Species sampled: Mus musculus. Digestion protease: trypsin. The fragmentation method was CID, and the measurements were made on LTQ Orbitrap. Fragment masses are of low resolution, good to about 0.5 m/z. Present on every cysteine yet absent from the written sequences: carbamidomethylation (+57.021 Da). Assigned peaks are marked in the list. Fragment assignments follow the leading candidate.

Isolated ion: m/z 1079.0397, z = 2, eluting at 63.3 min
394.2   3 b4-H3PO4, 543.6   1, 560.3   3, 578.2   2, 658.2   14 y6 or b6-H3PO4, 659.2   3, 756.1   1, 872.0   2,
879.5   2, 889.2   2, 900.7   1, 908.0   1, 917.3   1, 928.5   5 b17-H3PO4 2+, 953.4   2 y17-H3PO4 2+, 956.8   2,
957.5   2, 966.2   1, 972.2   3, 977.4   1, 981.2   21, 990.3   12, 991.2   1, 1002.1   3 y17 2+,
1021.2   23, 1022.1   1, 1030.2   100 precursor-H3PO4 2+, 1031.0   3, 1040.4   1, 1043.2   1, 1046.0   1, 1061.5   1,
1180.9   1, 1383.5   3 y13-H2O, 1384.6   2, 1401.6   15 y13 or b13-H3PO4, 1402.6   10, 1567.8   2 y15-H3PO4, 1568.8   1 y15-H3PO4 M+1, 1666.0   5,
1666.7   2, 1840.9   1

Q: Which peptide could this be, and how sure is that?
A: GPRT[Phospho]PS[Phospho]PPPPILEDIILGK (very high)

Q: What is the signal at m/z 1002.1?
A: The peak at m/z 1002.1 belongs to y17 2+, i.e. the last 17 residues (RTPSPPPPILEDIILGK), charge 2+.

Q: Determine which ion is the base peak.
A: It is precursor-H3PO4 2+ at m/z 1030.2: the whole peptide after loss of phosphoric acid.